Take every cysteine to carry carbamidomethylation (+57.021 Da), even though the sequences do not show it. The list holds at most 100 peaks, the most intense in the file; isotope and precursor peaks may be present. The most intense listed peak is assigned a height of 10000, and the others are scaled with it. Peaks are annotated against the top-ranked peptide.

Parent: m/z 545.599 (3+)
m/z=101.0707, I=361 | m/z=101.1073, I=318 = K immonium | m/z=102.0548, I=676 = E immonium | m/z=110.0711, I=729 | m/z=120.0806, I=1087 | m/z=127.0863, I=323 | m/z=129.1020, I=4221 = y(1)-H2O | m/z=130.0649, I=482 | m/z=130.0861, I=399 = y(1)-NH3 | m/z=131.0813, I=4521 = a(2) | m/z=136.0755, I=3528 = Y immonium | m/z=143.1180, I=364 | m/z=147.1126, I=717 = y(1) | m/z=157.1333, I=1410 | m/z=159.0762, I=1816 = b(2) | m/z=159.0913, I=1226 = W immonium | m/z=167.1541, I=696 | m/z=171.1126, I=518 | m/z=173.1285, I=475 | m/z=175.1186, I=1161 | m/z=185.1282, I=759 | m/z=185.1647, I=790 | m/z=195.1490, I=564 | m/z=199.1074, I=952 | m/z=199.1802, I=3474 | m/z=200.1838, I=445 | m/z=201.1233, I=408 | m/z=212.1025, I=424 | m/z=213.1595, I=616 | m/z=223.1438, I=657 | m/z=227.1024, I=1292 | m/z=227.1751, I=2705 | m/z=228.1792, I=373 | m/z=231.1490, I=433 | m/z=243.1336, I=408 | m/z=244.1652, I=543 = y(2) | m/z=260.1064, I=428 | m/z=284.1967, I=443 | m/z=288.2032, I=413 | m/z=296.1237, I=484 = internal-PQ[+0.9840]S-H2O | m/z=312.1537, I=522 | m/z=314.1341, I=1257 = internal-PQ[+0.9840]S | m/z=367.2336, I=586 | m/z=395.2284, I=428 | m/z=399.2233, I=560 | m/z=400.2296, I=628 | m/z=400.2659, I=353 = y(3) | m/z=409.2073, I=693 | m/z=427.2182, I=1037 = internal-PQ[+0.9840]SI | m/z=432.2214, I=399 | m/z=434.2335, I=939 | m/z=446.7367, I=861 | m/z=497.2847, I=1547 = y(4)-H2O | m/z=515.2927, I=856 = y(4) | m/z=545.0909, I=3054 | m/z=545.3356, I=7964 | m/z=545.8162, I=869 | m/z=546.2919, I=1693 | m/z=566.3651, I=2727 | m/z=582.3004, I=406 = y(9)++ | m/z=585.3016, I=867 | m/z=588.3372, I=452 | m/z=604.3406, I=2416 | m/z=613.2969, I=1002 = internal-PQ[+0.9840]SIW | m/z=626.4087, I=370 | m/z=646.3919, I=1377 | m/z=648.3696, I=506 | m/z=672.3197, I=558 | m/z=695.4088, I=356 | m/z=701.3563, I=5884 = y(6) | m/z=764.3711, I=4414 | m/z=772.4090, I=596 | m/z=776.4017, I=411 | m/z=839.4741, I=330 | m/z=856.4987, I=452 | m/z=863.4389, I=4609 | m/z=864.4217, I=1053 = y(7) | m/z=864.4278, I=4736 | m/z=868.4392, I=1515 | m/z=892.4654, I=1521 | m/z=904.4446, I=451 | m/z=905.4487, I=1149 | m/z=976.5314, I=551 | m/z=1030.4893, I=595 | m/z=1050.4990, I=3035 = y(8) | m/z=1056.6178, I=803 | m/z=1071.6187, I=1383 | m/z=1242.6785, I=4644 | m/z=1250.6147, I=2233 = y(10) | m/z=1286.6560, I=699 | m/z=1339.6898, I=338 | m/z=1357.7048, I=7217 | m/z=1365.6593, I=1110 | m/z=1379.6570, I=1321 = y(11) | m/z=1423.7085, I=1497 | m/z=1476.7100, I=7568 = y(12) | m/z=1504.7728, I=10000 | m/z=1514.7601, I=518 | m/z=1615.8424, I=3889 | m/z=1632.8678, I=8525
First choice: SAPQ[+0.9840]SIWYGEDRPK
Assignment confidence: 0.98
Close rivals: none in contention
Matched intensity: 29%
Backbone bonds with an ion: 11 of 13
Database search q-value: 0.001
Order not shown by the fragments: S1-A2, G9-E10

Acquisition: Sample organism: Nicotiana benthamiana. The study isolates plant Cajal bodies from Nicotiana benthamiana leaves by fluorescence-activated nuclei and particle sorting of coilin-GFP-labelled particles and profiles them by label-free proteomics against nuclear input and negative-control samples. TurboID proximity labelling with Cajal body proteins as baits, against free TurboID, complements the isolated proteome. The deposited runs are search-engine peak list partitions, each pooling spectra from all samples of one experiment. Sample details: material: leaf nuclear fractions and isolated Cajal bodies; extract: fluorescence-activated sorted nuclei and particles, crosslink reversed; method: label-free, Orbitrap Exploris 480, top20 HCD; pooled peak list. The peptides come from proteins digested with trypsin. These are deconvoluted peaks, so an ion of higher charge, the precursor included, can appear at its 1+ m/z.